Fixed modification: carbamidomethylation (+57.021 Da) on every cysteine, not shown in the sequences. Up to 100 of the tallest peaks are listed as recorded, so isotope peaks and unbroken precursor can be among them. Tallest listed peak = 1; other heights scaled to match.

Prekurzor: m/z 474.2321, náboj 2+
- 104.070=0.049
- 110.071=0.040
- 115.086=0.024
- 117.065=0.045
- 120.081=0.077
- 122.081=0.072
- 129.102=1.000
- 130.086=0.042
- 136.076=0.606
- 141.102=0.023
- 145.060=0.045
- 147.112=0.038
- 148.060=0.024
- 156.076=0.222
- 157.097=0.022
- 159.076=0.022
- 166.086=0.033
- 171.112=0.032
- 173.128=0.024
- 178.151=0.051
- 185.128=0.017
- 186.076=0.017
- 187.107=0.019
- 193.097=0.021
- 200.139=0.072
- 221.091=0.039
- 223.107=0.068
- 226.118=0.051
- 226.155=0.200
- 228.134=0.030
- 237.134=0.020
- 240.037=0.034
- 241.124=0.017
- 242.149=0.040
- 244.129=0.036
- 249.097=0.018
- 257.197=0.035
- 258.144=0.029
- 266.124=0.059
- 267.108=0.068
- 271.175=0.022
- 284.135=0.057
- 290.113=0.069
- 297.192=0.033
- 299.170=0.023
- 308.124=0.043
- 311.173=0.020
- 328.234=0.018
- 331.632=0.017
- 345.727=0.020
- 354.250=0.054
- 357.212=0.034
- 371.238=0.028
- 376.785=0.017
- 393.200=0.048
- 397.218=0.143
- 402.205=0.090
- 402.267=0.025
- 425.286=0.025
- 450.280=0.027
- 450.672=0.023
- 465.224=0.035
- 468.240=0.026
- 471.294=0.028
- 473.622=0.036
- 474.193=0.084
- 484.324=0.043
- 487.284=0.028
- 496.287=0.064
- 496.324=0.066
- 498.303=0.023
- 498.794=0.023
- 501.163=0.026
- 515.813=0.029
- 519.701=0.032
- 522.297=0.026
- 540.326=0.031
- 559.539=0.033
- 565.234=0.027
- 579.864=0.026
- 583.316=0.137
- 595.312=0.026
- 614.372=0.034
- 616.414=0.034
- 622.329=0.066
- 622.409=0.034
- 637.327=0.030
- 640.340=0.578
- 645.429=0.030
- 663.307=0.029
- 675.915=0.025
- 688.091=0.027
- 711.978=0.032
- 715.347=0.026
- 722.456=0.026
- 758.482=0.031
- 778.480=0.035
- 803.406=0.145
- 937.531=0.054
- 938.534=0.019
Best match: GSYGSVLQH
Estimated confidence: 99%
Mods: none; Elemental formula: C41H62N12O14; Monoisotopic mass: 946.4508 Da; Backbone bonds with an ion: 7 of 8; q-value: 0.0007; From protein: Zinc finger and BTB domain-containing protein 34 (ZBTB34, Q8NCN2); Location: 273-281; Organism: Homo sapiens; Observed mass: 946.450 Da
Fragment annotation:
Imm-H	110.071
a2	117.065
Imm-Y	136.076
b2	145.060
y1	156.076
internal-SV	187.107
internal-YG-CO	193.097
internal-YG	221.091
internal-GSV-H2O	226.118
internal-LQ	242.149
internal-GSV	244.129
y2-H2O	266.124
y2-NH3	267.108
y2	284.135
b3-H2O	290.113
b3	308.124
internal-GSVL	357.212
y7-H2O 2+	393.200
y3	397.218
y7 2+	402.205
parent-H2O 2+	465.224
y4	496.287
y5	583.316
y6-H2O	622.329
y6	640.340
y7	803.406

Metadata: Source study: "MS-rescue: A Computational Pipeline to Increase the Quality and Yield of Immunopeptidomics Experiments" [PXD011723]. The sample is from Homo sapiens. Take into account that no protease digestion was applied to these peptides. Tandem mass spectra were obtained on Orbitrap Fusion Lumos.